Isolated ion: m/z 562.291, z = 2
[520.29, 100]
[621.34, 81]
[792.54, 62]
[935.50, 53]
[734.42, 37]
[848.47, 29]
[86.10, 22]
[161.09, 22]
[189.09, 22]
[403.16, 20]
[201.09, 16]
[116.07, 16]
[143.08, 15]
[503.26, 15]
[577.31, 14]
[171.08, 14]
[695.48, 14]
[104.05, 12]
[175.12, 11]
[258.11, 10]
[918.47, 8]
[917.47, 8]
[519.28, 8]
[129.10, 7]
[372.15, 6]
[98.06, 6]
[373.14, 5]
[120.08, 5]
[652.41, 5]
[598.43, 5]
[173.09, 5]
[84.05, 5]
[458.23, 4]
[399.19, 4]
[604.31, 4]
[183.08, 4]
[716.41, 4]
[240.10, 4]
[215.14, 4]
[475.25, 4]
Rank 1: STSNLTPTFR
Confidence: confident, 99%
Modifications: none; Elemental formula: C48H78N14O17; Theoretical neutral mass: 1122.5669 Da; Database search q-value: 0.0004; From protein: Protein TANC2 (TANC2, Q9HCD6); Position in protein: 1791-1800; Organism: Homo sapiens
Fragment assignments: 86.10 immonium L/I | 120.08 immonium F | 161.09 a2 | 171.08 b2-H2O | 175.12 y1 | 189.09 b2 | 215.14 LT internal | 258.11 b3-H2O | 372.15 b4-H2O | 373.14 b4-NH3 | 520.29 y4 | 604.31 y5-NH3 | 621.34 y5 | 716.41 y6-H2O | 734.42 y6 | 848.47 y7 | 918.47 y8-NH3 | 935.50 y8

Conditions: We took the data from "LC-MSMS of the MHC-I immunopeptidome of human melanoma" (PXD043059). Sample origin: Homo sapiens. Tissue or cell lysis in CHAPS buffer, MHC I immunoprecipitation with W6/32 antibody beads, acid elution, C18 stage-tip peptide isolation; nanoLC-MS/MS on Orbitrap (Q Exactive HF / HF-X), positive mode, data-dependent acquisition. Recorded for this sample: extract: MHC class I immunoprecipitated peptides. The peptides were not produced by a protease digestion step.